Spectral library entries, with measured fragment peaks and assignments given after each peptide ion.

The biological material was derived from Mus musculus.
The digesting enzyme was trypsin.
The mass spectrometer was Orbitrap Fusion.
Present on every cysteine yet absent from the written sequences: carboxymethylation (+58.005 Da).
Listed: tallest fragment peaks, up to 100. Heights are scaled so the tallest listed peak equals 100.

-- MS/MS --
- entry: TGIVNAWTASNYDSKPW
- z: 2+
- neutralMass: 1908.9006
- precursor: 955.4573
173.419(9)
173.432(100)
185.289(5)
240.903(5)
272.160(19) <b3>
302.150(34) <y2>
371.230(6) <b4>
517.275(11) <y4>
539.284(10) <b6-17>
556.310(11) <b6>
838.332(7)
996.452(6) <y8>
1067.469(10) <y9>
1168.530(16) <y10>
1354.598(20) <y11>
1426.632(11)
1539.719(11)
1540.675(7)
Confidence: firm